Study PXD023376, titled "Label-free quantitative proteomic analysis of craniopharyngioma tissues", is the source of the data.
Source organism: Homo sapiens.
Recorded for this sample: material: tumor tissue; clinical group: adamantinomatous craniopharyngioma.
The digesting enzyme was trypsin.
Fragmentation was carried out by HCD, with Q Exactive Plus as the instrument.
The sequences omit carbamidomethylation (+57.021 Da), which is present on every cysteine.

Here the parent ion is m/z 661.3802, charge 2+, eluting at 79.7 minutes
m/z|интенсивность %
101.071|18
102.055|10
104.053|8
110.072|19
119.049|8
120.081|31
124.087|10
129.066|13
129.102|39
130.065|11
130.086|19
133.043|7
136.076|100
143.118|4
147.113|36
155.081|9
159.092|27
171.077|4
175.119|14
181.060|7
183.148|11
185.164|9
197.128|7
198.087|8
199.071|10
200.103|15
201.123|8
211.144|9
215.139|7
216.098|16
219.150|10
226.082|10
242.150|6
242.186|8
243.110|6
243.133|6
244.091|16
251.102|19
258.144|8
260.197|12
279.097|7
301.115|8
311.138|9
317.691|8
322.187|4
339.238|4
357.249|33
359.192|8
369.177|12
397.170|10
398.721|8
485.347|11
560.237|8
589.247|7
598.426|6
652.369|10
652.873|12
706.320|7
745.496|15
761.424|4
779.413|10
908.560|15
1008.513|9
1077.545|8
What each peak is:
a1: 101.071
imm. F: 120.081
y1-18: 129.102
y1-17: 130.086
imm. Y: 136.076
y1: 147.113
int PL-28: 183.148
int PL: 211.144
a2: 216.098
b2-18: 226.082
y2-18: 242.186
b2: 244.091
y2: 260.197
b3: 301.115
int YF: 311.138
y3-18: 339.238
y3: 357.249
b4-17: 397.170
y4: 485.347
b5-17: 560.237
y5: 598.426
parent-18^2+: 652.369
parent-18^2+ M+1: 652.873
b6-18: 706.320
y6: 745.496
y7: 908.560
What it could be: {"QS(+27.99)GLYFIKPLK": 0.70}
Neutral mass: 1320.746 Da